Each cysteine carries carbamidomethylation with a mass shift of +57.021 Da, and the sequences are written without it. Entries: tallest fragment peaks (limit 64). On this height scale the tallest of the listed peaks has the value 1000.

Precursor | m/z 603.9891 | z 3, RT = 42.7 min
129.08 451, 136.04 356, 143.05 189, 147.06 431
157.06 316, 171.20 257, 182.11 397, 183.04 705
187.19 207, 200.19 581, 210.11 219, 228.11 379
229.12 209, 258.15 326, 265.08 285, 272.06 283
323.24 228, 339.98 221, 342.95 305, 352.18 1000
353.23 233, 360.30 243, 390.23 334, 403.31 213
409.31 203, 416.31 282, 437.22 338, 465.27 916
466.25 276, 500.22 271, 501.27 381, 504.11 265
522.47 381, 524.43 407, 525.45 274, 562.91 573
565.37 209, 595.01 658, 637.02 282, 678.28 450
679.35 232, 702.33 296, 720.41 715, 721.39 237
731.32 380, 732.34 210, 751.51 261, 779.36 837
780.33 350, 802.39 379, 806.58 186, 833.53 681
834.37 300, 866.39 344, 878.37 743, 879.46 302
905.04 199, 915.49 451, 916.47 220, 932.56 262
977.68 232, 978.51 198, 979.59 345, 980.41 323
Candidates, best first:
- LTHIPTGIVVTCQNEK	99%
Mods: only the fixed ones
Error: +0.0 ppm
Explained intensity: 41%
Protein: Peptide chain release factor 2 (prfB, A0QU58)
Position in protein: 261-276
Protein's organism: Mycolicibacterium smegmatis
Observed mass: 1808.945 Da
Annotation: b3 = 352.18, b4 = 465.27, y6 = 779.36, y7 = 878.37, b7 = 720.41, b8 = 833.53, y1-H2O = 129.08, y5 = 678.28, y1 = 147.06, y6 M+1 = 780.33, y3 = 390.23, y7 M+1 = 879.46, b8 M+1 = 834.37, b4 M+1 = 466.25, y4-H2O = 500.22, b9 = 932.56, b7 M+1 = 721.39, b3 M+1 = 353.23, y5 M+1 = 679.35, y10-H2O++ = 565.37, a2 = 187.19

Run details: Material from Mycolicibacterium smegmatis was analysed. Experimental condition: material: whole cells; medium: Middlebrook 7H9; time: mid-exponential phase (OD600 0.8); genotype: nagA deletion mutant. The enzyme used for digestion was trypsin. The instrument in this experiment was Orbitrap Fusion. Low-resolution MS/MS; allow 0.5 m/z on fragment masses.